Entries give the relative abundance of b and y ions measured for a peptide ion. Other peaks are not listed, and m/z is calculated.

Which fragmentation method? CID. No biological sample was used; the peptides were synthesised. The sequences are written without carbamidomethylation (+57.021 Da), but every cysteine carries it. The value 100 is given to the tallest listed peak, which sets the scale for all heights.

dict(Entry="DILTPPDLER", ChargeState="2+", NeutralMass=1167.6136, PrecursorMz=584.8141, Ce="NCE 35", data=[(175.119, 1, "y_1"), (229.118, 9, "b_2"), (304.162, 1, "y_2"), (315.166, 1, "y_5++"), (342.202, 13, "b_3"), (363.693, 11, "y_6++"), (414.217, 2, "y_7++"), (417.246, 1, "y_3"), (443.250, 60, "b_4"), (470.759, 15, "y_8++"), (527.301, 1, "y_9++"), (532.273, 1, "y_4"), (540.303, 1, "b_5"), (629.325, 1, "y_5"), (637.356, 1, "b_6"), (726.378, 100, "y_6"), (752.383, 1, "b_7"), (827.426, 28, "y_7"), (865.467, 1, "b_8"), (940.510, 12, "y_8"), (994.509, 1, "b_9")])

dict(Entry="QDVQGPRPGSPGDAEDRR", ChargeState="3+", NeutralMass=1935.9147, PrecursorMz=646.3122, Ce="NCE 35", data=[(223.627, 11, "y_3++"), (244.093, 11, "b_2"), (288.148, 2, "y_4++"), (323.667, 100, "y_5++"), (331.220, 28, "y_2"), (343.161, 7, "b_3"), (381.180, 9, "y_6++"), (446.247, 11, "y_3"), (458.218, 20, "y_8++"), (468.238, 8, "b_9++"), (471.220, 13, "b_4"), (501.734, 5, "y_9++"), (511.754, 17, "b_10++"), (528.241, 15, "b_5"), (530.244, 13, "y_10++"), (560.281, 17, "b_11++"), (575.290, 26, "y_4"), (578.771, 25, "y_11++"), (588.791, 24, "b_12++"), (625.294, 73, "b_6"), (646.305, 1, "b_13++"), (646.327, 1, "y_5"), (656.821, 2, "y_12++"), (681.823, 4, "b_14++"), (705.348, 16, "y_13++"), (733.858, 36, "y_14++"), (746.345, 13, "b_15++"), (761.354, 11, "y_6"), (781.395, 14, "b_7"), (803.858, 29, "b_16++"), (818.375, 21, "y_7"), (847.422, 14, "y_16++"), (878.448, 3, "b_8"), (881.909, 22, "b_17++"), (904.935, 12, "y_17++"), (915.428, 6, "y_8"), (935.469, 5, "b_9"), (1022.501, 9, "b_10"), (1059.481, 3, "y_10"), (1119.554, 1, "b_11"), (1156.534, 1, "y_11"), (1291.603, 22, "b_13"), (1606.709, 16, "b_16")])

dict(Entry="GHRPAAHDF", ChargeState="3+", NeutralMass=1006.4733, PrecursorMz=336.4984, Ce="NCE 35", data=[(166.086, 18, "y_1"), (176.098, 5, "b_3++"), (195.088, 8, "b_2"), (245.108, 1, "y_4++"), (260.143, 1, "b_5++"), (281.113, 46, "y_2"), (329.153, 16, "y_6++"), (351.189, 14, "b_3"), (364.191, 44, "b_7++"), (407.204, 24, "y_7++"), (421.704, 100, "b_8++"), (475.733, 2, "y_8++"), (489.209, 2, "y_4"), (560.246, 1, "y_5"), (590.316, 6, "b_6"), (657.299, 2, "y_6")])

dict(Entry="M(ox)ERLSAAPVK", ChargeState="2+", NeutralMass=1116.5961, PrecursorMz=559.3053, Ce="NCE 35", data=[(243.158, 1, "y_5++"), (246.181, 3, "y_2"), (277.085, 1, "b_2"), (317.155, 1, "b_5++"), (343.216, 43, "y_7++"), (343.234, 43, "y_3"), (352.673, 2, "b_6++"), (388.192, 8, "b_7++"), (414.271, 8, "y_4"), (421.266, 11, "y_8++"), (433.186, 2, "b_3"), (436.718, 18, "b_8++"), (485.308, 4, "y_5"), (485.788, 4, "y_9++"), (486.253, 4, "b_9++"), (546.270, 3, "b_4"), (572.340, 3, "y_6"), (633.302, 2, "b_5"), (685.424, 5, "y_7"), (704.340, 9, "b_6"), (775.377, 100, "b_7"), (841.525, 1, "y_8"), (872.429, 2, "b_8"), (970.568, 1, "y_9"), (971.498, 44, "b_9")])

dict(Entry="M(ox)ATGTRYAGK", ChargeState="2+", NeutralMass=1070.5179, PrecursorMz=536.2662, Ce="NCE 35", data=[(204.134, 19, "y_2"), (219.080, 50, "b_2"), (275.171, 21, "y_3"), (297.672, 2, "y_5++"), (320.127, 13, "b_3"), (376.706, 9, "y_7++"), (377.149, 9, "b_4"), (399.184, 6, "b_7++"), (427.230, 66, "y_8++"), (438.235, 25, "y_4"), (462.749, 11, "y_9++"), (463.213, 26, "b_9++"), (478.197, 12, "b_5"), (594.336, 10, "y_5"), (634.298, 15, "b_6"), (695.383, 25, "y_6"), (752.405, 77, "y_7"), (797.361, 22, "b_7"), (853.453, 100, "y_8"), (868.398, 45, "b_8"), (924.490, 16, "y_9"), (925.420, 70, "b_9")])

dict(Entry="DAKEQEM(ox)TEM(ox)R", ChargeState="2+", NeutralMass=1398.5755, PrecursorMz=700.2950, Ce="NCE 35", data=[(315.166, 6, "b_3"), (322.154, 13, "y_2"), (350.144, 1, "y_5++"), (351.159, 1, "b_6++"), (444.209, 24, "b_4"), (451.197, 5, "y_3"), (539.721, 1, "b_9++"), (543.216, 6, "y_8++"), (552.245, 19, "y_4"), (572.267, 10, "b_5"), (607.263, 67, "y_9++"), (613.239, 4, "b_10++"), (642.782, 100, "y_10++"), (828.323, 24, "y_6"), (848.345, 6, "b_7"), (949.393, 2, "b_8"), (956.381, 39, "y_7"), (1078.436, 11, "b_9"), (1085.424, 37, "y_8"), (1213.519, 1, "y_9"), (1225.471, 5, "b_10")])

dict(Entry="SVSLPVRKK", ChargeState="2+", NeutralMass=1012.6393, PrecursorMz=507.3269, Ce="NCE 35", data=[(147.113, 6, "y_1"), (187.108, 9, "b_2"), (274.140, 14, "b_3"), (275.208, 18, "y_2"), (314.219, 14, "y_5++"), (370.227, 5, "b_7++"), (387.224, 5, "b_4"), (414.277, 61, "y_7++"), (431.309, 4, "y_3"), (434.274, 6, "b_8++"), (463.811, 13, "y_8++"), (484.277, 26, "b_5"), (627.430, 100, "y_5"), (739.446, 4, "b_7"), (740.514, 22, "y_6"), (827.546, 31, "y_7"), (867.541, 22, "b_8")])

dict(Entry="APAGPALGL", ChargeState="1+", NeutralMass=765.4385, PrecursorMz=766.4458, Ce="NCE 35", data=[(240.134, 1, "b_3"), (297.156, 4, "b_4"), (302.207, 2, "y_3"), (373.245, 1, "y_4"), (394.208, 7, "b_5"), (465.246, 20, "b_6"), (470.297, 20, "y_5"), (527.319, 24, "y_6"), (578.330, 100, "b_7"), (598.356, 6, "y_7"), (635.351, 23, "b_8"), (695.409, 12, "y_8")])

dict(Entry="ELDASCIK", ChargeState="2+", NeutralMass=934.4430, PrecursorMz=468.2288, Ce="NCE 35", data=[(147.113, 13, "y_1"), (243.134, 6, "b_2"), (254.133, 1, "y_4++"), (260.197, 8, "y_2"), (347.165, 19, "y_6++"), (358.161, 1, "b_3"), (403.707, 2, "y_7++"), (420.228, 44, "y_3"), (429.198, 2, "b_4"), (507.260, 100, "y_4"), (516.230, 1, "b_5"), (578.297, 24, "y_5"), (676.261, 1, "b_6"), (693.324, 32, "y_6"), (789.345, 2, "b_7"), (806.408, 1, "y_7")])